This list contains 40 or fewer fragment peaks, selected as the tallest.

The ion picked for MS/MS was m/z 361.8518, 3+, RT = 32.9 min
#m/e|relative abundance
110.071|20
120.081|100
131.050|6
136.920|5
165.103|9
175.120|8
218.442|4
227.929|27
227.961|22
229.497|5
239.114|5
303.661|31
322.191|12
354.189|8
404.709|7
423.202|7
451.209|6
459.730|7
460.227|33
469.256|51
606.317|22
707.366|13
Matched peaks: 175.12 (y1+), 322.19 (y2+), 469.26 (y3+), 606.32 (y4+), 303.66 (y4++), 707.37 (y5+), 354.19 (y5++), 404.71 (y6++), 459.73 (y7-H2O++), 460.23 (b4-H2O+), 239.11 (int. TH), 110.07 (immonium H), 120.08 (immonium F)
Rank 1: FQTTHFFR [almost certain, 99%]
PTMs: none
Error: +3.5 ppm
Explained intensity: 78%
Backbone bonds with an ion: 6 of 7
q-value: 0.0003
Neutral mass: 1082.534 Da

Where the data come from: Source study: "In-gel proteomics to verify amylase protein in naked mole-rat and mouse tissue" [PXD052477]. Organisms in this study: Mus musculus and Heterocephalus glaber. Tissue homogenized in RIPA, SDS-PAGE, gel bands (22-65 kDa) excised, reduced, alkylated, trypsin digested, StageTip cleanup; nanoLC C18 on Orbitrap Exploris 480 with FAIMS (-40/-60 V), DDA top 12. Sample details: extract: in-gel tryptic digest. Proteins were digested with trypsin. How were the spectra acquired? On Orbitrap Exploris 480, using HCD.